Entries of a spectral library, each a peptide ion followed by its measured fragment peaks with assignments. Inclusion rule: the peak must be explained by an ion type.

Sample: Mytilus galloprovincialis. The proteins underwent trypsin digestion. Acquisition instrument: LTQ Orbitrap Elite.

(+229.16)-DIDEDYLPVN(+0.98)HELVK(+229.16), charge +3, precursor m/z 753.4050
1. 817.378 <100> b5
2. 980.441 <43> b6
3. 136.076 <26> immonium Y
4. 588.428 <24> y3
5. 475.344 <21> y2
6. 573.308 <21> b3
7. 376.276 <21> y1
8. 110.071 <20> immonium H
9. 717.471 <19> y4
10. 1093.525 <17> b7
11. 952.448 <14> a6
12. 230.170 <12> intact tag
13. 702.352 <10> b4
14. 312.156 <10> PVN(+0.98) internal
15. 253.093 <10> N(+0.98)H internal
16. 345.198 <9> b1
17. 382.136 <8> N(+0.98)HE internal
18. 854.526 <7> y5
19. 578.258 <7> PVN(+0.98)HE internal
20. 1065.534 <6> a7
21. 1404.662 <6> b10
22. 225.098 <6> N(+0.98)H-28 internal
23. 458.281 <5> b2
24. 1165.672 <4> y8
25. 969.552 <4> y6
26. 267.109 <4> HE internal
27. 449.215 <3> PVN(+0.98)H internal
28. 691.344 <3> PVN(+0.98)HEL internal
29. 239.114 <2> HE-28 internal
ID confidence: very strong, 99%

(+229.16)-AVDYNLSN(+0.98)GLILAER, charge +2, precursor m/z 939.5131
1. 771.473 <100> y7
2. 230.170 <46> intact tag
3. 515.302 <45> b3
4. 301.207 <33> b1
5. 175.119 <28> y1
6. 792.409 <26> b5
7. 273.212 <21> a1
8. 886.498 <14> y8
9. 1363.716 <14> y12
10. 678.366 <13> b4
11. 284.197 <11> GLI internal
12. 1164.570 <11> b9
13. 400.276 <10> b2
14. 287.135 <7> y2-17
15. 372.281 <7> a2
16. 358.171 <6> y3-17
17. 905.491 <6> b6
18. 1107.550 <6> b8
19. 1277.649 <6> b10
20. 992.524 <6> b7
21. 471.255 <6> y4-17
22. 488.283 <5> y4
23. 375.199 <5> y3
24. 1478.737 <5> y13
25. 764.414 <5> a5
26. 136.076 <5> immonium Y
27. 1200.655 <5> y11
ID confidence: very strong, 99%

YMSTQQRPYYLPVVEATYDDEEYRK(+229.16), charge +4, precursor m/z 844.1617
1. 136.075 <100> immonium Y
2. 1403.673 <74> a11
3. 267.116 <72> a2
4. 169.133 <63> PV-28 internal
5. 197.128 <47> PV internal
6. 1647.756 <41> y11
7. 1746.825 <39> y12
8. 230.170 <28> intact tag
9. 1155.522 <27> b9
10. 1068.549 <27> y6
11. 1346.632 <25> y8
12. 1942.952 <24> y14
13. 1447.689 <24> y9
14. 1127.531 <24> a9
15. 1518.724 <22> y10
16. 1183.577 <18> y7
17. 296.196 <18> PVV internal
18. 1318.590 <16> b10
19. 376.275 <16> y1
20. 261.123 <14> PY internal
21. 229.118 <14> VE internal
22. 1431.673 <14> b11
23. 295.110 <13> b2
24. 678.410 <12> y3-17
25. 895.408 <12> b7
26. 233.129 <11> PY-28 internal
ID confidence: very strong, 99%

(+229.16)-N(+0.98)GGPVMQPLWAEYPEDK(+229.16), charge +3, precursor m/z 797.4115
1. 655.364 <100> b5
2. 717.403 <97> y4
3. 914.461 <88> b7
4. 159.093 <63> immonium W
5. 230.171 <62> intact tag
6. 627.369 <45> a5
7. 345.199 <42> b1
8. 786.406 <40> b6
9. 376.277 <36> y1
10. 459.242 <36> b3
11. 104.053 <31> immonium M
12. 491.304 <25> y2
13. 758.411 <23> a6
14. 1009.504 <23> y6
15. 136.076 <17> immonium Y
ID confidence: very strong, 99%

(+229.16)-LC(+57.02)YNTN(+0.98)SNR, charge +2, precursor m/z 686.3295
1. 376.193 <100> y3
2. 230.170 <71> intact tag
3. 503.284 <31> b2
4. 175.119 <29> y1
5. 315.259 <22> a1
6. 491.220 <19> y4
7. 343.254 <18> b1
8. 359.167 <16> y3-17
9. 638.353 <13> a3
10. 666.346 <13> b3
11. 272.135 <13> y2-17
12. 780.391 <11> b4
13. 133.043 <11> immonium C(cam)
14. 996.465 <10> b6
15. 136.075 <9> immonium Y
16. 474.193 <9> y4-17
17. 289.162 <7> y2
18. 475.289 <6> a2
19. 1371.644 <6> prec
20. 1029.402 <6> y8
ID confidence: very strong, 99%

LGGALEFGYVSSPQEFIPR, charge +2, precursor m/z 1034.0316
1. 228.134 <100> b3
2. 1379.693 <79> y12
3. 1060.543 <69> y9
4. 355.161 <61> PQE internal
5. 271.177 <58> a4
6. 886.478 <46> y7
7. 299.171 <44> b4
8. 1526.759 <40> y13
9. 502.230 <36> PQEF internal
10. 226.119 <33> PQ internal
11. 171.113 <30> b2
12. 1159.604 <28> y10
13. 136.076 <26> immonium Y
14. 532.324 <25> y4
15. 175.119 <20> y1
16. 186.088 <18> GGA internal
17. 243.135 <16> LE internal
18. 242.150 <11> GAL internal
19. 158.093 <11> y1-17
20. 442.194 <11> SPQE internal
ID confidence: very strong, 99%